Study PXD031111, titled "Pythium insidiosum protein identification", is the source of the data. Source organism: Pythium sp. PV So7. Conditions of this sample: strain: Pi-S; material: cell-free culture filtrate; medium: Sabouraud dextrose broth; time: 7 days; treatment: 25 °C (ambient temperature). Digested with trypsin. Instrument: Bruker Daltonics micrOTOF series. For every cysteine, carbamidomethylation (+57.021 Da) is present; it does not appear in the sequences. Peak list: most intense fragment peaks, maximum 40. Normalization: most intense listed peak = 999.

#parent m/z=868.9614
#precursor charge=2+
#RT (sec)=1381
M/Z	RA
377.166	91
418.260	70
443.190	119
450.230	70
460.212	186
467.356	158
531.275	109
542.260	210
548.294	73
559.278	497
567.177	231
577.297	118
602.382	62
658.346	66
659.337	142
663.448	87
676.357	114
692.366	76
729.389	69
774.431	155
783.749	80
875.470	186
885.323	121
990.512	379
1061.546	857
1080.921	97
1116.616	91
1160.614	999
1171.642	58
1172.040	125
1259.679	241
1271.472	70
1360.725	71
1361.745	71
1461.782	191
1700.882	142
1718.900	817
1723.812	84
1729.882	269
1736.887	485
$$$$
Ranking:
1. QFTTVVADTGDIASIAK (confidence 99%)
Molecular formula: C76H125N19O27
Calculated monoisotopic mass: 1735.8992 Da
Mass error: +5.2 ppm
Explained intensity: 55%
Cleavages seen: 10 of 16
From protein: Transaldolase (P43SY_006196, A0AAD5LJ04)
Identified fragments: y4 418.26, y6 602.38, y8 774.43, y9 875.47, y10 990.51, y11 1061.55, y11++ 531.28, y12 1160.61, y13 1259.68, y14 1360.73, y15 1461.78, b5 577.30, b6 676.36, b4-H2O 460.21, b5-H2O 559.28, b6-H2O 658.35, b6-NH3 659.34, b7-H2O 729.39